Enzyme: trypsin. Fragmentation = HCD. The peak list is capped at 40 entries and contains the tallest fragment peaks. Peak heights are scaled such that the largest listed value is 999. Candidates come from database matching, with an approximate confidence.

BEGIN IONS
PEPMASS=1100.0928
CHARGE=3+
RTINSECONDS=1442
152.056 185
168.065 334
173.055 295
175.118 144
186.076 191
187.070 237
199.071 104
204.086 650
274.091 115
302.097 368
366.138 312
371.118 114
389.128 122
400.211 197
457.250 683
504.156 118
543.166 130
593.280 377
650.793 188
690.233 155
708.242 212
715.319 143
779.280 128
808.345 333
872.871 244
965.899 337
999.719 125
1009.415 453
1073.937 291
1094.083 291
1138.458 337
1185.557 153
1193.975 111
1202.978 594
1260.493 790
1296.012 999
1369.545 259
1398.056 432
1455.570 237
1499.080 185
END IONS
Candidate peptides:
* DGESDGFADEEESGEEGEEDQEEGREPGAGR: secure
Error: -0.2 ppm
Matched intensity: 84%
Cleavages seen: 20 of 30
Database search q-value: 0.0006
Precursor neutral mass: 3297.257 Da
Ions assigned:
173.06  b2
175.12  y1
187.07  internal-GE
302.10  b3
371.12  b4-H2O
389.13  b4
400.21  y8++
457.25  y5
504.16  b5
543.17  b6-H2O
593.28  y11++
650.79  y12++
690.23  b7-H2O
708.24  b7
715.32  y13++
779.28  b8
808.35  y15++
872.87  y16++
965.90  y18++
999.72  y28+++
1009.42  y19++
1073.94  y20++
1094.08  prec-H2O+++
1138.46  y21++
1185.56  y11
1193.98  y22-H2O++
1202.98  y22++
1260.49  y23++
1296.01  y24++
1369.55  y25++
1398.06  y26++
1455.57  y27++
1499.08  y28++